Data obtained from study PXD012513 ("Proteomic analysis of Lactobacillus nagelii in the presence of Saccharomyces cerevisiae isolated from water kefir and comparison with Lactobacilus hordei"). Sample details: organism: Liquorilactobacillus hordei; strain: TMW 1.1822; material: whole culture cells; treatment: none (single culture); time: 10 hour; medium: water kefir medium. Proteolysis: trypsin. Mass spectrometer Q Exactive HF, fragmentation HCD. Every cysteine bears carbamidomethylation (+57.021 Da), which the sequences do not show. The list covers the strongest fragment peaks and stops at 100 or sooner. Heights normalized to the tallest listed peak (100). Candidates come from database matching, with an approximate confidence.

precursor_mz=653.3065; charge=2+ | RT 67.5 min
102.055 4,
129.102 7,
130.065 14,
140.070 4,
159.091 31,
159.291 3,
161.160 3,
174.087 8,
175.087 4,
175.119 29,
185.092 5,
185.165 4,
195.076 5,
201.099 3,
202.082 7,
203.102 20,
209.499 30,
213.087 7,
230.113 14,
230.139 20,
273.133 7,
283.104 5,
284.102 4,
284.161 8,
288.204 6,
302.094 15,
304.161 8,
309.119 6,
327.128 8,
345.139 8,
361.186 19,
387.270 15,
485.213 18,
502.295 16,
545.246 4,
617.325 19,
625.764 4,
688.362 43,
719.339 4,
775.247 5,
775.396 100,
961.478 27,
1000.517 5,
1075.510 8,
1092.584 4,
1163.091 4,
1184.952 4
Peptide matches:
* ETNWSADDVIR, 99%
Molecular formula: C55H84N16O21; Theoretical neutral mass: 1304.5997 Da; Share of listed intensity explained: 57%; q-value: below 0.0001; Protein match: GTP diphosphokinase (BSQ49_06605, A0A3S6QPB9); Measured neutral mass: 1304.598 Da
Peak identities: 102.055 is a(1) | 159.091 is imm W | 175.119 is y(1) | 203.102 is a(2) | 213.087 is b(2)-H2O | 288.204 is y(2) | 327.128 is b(3)-H2O | 345.139 is b(3) | 387.270 is y(3) | 502.295 is y(4) | 617.325 is y(5) | 688.362 is y(6) | 775.396 is y(7) | 961.478 is y(8) | 1075.510 is y(9)